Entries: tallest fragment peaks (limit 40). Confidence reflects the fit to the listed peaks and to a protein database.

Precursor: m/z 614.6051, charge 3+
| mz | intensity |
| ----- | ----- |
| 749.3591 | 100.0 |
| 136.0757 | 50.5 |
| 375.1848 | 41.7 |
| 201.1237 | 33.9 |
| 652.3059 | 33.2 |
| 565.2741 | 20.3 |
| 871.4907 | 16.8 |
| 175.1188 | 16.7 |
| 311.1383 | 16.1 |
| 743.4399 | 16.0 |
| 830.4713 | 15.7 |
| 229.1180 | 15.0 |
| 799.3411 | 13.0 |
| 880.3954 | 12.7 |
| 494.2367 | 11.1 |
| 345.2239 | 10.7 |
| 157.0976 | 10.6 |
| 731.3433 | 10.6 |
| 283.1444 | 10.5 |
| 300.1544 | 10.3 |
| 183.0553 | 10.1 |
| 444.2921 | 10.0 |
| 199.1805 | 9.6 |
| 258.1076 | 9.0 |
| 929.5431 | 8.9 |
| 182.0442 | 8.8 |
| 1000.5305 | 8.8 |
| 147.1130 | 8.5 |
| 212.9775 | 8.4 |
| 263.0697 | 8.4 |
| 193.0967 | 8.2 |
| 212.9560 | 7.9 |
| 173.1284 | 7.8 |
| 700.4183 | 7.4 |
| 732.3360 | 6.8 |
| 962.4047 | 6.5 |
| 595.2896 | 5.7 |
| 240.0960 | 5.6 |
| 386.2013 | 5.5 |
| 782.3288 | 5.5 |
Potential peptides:
- YFVQGM(ox)GYMPSASMTR | confident
Monoisotopic mass: 1840.7946 Da
Source protein: Protein NDRG1 (NDRG1, Q3SYX0)
Position in protein: 307-322
Organism: Bos taurus
Precursor neutral mass: 1840.793 Da
Fragment ions:
* 136.0757 = imm. Y
* 175.1188 = y1
* 283.1444 = y5^2
* 311.1383 = b2
* 375.1848 = y7^2
* 494.2367 = y4
* 565.2741 = y5
* 595.2896 = b5
* 652.3059 = y6
* 731.3433 = y7-18
* 732.3360 = y7-17
* 749.3591 = y7
* 799.3411 = b7
* 880.3954 = y8
* 962.4047 = b8

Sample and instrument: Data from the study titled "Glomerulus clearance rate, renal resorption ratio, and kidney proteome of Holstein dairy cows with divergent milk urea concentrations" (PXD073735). The sample was sourced from Bos taurus. Sample conditions: strain: German Holstein; material: kidney cortex and medulla; medium: total mixed ration, 15% crude protein. Proteolytic enzyme: trypsin. Source instrument: Q Exactive HF.